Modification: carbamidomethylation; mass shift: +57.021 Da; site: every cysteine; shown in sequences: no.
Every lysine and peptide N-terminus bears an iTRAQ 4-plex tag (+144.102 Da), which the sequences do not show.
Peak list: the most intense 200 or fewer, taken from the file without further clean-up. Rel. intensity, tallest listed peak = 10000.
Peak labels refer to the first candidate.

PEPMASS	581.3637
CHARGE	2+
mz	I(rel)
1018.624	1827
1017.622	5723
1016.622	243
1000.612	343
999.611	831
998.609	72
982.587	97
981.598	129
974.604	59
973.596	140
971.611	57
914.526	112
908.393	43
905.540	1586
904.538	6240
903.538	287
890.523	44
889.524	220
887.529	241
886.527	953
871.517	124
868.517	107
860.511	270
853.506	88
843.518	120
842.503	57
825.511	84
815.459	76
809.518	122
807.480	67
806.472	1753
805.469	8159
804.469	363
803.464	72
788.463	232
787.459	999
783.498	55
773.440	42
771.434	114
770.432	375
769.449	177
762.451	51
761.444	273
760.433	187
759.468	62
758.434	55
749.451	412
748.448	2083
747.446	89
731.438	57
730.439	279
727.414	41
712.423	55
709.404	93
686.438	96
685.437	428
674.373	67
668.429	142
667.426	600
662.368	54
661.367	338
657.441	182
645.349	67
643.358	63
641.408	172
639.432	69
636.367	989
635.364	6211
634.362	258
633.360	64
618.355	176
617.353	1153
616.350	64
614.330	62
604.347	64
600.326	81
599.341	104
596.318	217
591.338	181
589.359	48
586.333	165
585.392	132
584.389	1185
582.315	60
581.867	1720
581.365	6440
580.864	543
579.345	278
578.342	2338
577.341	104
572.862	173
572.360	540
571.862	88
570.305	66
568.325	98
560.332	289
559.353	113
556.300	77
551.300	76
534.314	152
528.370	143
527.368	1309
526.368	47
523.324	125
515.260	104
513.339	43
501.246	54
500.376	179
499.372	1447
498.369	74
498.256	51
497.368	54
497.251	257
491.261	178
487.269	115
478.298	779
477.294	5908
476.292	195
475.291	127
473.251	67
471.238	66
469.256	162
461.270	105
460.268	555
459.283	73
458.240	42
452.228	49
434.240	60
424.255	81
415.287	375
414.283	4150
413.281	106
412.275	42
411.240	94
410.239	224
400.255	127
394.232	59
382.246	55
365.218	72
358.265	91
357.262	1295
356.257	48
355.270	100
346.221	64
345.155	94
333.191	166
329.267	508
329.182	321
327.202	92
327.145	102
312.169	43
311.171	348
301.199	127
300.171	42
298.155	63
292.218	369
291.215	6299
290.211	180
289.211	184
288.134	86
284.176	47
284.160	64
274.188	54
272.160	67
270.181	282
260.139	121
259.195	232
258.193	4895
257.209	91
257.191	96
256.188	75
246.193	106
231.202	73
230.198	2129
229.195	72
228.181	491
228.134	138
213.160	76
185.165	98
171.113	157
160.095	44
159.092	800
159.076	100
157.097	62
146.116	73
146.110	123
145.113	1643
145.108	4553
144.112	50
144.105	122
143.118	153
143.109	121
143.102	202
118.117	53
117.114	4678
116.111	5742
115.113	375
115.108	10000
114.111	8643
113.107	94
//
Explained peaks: 115.11 -> reporter ion; 114.11 -> reporter ion; 805.47 -> y6; 581.37 -> prec^2; 291.22 -> y1; 904.54 -> y7; 635.36 -> y4; 477.29 -> y2; 116.11 -> reporter ion; 258.19 -> b1; 117.11 -> reporter ion; 145.11 -> whole tag; 414.28 -> b3; 578.34 -> y3; 230.20 -> a1; 748.45 -> y5; 806.47 -> y6 13C; 581.87 -> prec^2 13C; 905.54 -> y7 13C; 499.37 -> a4; 527.37 -> b4; 357.26 -> b2; 584.39 -> b5; 617.35 -> y4-H2O; 787.46 -> y6-H2O; 636.37 -> y4 13C; 886.53 -> y7-H2O; 159.09 -> immonium W; 478.30 -> y2 13C; 667.43 -> b6-H2O; 460.27 -> y2-NH3; 572.36 -> prec-H2O^2; 329.27 -> a2; 685.44 -> b6; 749.45 -> y5 13C; 115.11 -> reporter ion; 415.29 -> b3 13C; 292.22 -> y1 13C; 329.18 -> int. GLGT; 560.33 -> y3-H2O; 270.18 -> int. VGL; 730.44 -> y5-H2O; 579.35 -> y3 13C; 887.53 -> y7-H2O 13C; 788.46 -> y6-H2O 13C; 259.20 -> b1 13C; 657.44 -> a6; 500.38 -> a4 13C; 618.36 -> y4-H2O 13C; 572.86 -> prec-H2O^2 13C; 171.11 -> int. GL; 143.12 -> int. GL-CO; 528.37 -> b4 13C; 668.43 -> b6-H2O 13C; 228.13 -> int. GLG; 585.39 -> b5 13C; 871.52 -> b7; 146.11 -> whole tag 13C; 260.14 -> int. TW-CO; 843.52 -> a7; 461.27 -> y2-NH3 13C; 327.15 -> int. GTW-H2O; 159.08 -> int. GT; 686.44 -> b6 13C; 345.16 -> int. GTW; 327.20 -> int. VGLG; 358.27 -> b2 13C; 853.51 -> b7-H2O; 288.13 -> int. TW; 459.28 -> y2-H2O; 231.20 -> a1 13C; 807.48 -> y6 13C2; 272.16 -> int. LGT; 157.10 -> int. VG; 394.23 -> y6-H2O^2; 731.44 -> y5-H2O 13C; 274.19 -> y1-NH3; 118.12 -> reporter ion 13C; 160.10 -> immonium W 13C; 458.24 -> int. LGTW
Proposed sequence: LVGLGTWK
Estimated confidence: low
Also possible: IVGLGTWK (low)
These differ only by I and L, which have the same mass.
Precursor neutral mass: 1160.713 Da

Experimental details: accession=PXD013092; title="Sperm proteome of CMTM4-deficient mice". Origin (species): Mus musculus. Sample details: material: sperm; itraq mix: Cmtm4 knockout and wild type. Protein digestion was performed with trypsin. Instrument: Q Exactive.